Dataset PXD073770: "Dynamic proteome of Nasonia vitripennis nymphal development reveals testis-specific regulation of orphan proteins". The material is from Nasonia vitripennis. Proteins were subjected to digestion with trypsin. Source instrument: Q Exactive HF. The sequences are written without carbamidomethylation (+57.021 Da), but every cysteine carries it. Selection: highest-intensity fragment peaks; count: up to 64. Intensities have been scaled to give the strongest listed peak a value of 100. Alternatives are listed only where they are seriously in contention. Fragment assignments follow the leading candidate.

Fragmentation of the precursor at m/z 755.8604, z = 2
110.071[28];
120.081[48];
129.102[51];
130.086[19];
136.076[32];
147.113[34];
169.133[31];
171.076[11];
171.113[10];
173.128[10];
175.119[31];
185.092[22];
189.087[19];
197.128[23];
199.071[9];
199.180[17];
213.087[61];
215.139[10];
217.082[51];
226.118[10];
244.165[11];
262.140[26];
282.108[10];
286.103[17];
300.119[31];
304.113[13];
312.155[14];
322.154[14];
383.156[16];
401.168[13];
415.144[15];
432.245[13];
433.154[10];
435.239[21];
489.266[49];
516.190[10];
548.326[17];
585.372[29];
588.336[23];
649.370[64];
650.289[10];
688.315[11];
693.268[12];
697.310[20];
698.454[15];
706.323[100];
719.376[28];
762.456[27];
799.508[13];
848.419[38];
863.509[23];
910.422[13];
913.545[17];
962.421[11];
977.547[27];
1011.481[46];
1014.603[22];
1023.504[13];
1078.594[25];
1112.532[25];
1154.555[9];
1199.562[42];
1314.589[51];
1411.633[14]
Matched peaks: 147.113 y1, 262.140 y2, 432.245 y4, 489.266 y5, 588.336 y6, 719.376 y7, 848.419 y8, 1011.481 y9, 1112.532 y10, 1199.562 y11, 1314.589 y12, 1411.633 y13, 706.323 y13++, 197.128 b2, 312.155 b3, 129.102 y1-H2O, 130.086 y1-NH3, 169.133 a2, 171.076 internal ST-H2O, 171.113 internal GL, 185.092 internal PD-CO, 189.087 internal ST, 213.087 internal PD, 282.108 internal PDS-H2O, 300.119 internal PDS, 401.168 internal PDST, 693.268 internal PDSTYE, 136.076 imm. Y
Top hit: VPDSTYEMVGGLDK
Match confidence: high
Intensity explained: 54%; Cleavages seen: 12 of 13; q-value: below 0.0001; Protein match: 26S proteasome regulatory subunit 8 (100114873, A0A7M7G9G9); Residues: 142-155; Residues the ladder does not order: G11-L12
Likely interfering peptide: TDSETNTITLLM(ox)R (2+, m/z 755.88): 175.119 y1, 217.082 b2, 304.113 b3, 322.154 y2, 433.154 b4, 435.239 y3, 548.326 y4, 649.370 y5, 762.456 y6, 977.547 y8, 1078.594 y9